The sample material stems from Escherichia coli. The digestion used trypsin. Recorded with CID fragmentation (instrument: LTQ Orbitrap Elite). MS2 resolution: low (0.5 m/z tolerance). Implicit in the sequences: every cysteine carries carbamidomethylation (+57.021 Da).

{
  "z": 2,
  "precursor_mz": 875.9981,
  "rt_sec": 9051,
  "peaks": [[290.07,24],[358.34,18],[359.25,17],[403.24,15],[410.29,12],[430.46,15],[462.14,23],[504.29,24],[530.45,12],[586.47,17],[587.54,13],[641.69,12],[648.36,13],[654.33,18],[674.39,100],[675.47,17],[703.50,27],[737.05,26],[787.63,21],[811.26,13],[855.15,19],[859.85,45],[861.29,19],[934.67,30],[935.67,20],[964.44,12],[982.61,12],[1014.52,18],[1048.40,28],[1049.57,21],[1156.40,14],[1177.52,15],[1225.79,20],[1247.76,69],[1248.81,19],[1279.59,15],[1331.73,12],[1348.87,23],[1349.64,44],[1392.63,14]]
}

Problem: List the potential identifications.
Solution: FAALTAQNFISDLLVK, probability 99%

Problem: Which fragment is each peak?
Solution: b3 at 290.07, b4 at 403.24, b5 at 504.29, y6 at 674.39, b7 at 703.50, y7 at 787.63, y8 at 934.67, y8 iso1 at 935.67, b9 at 964.44, y9 at 1048.40, y9 iso1 at 1049.57, y11 at 1247.76, y11 iso1 at 1248.81, b12 at 1279.59, y12-17 at 1331.73, y12 at 1348.87, b13 at 1392.63

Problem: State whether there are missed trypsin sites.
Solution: No.

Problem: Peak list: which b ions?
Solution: b3, b4, b5, b7, b9, b12 and b13.

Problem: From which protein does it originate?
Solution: Bifunctional riboflavin kinase/FMN adenylyltransferase (ribF, P0AG42), residues 99 to 114.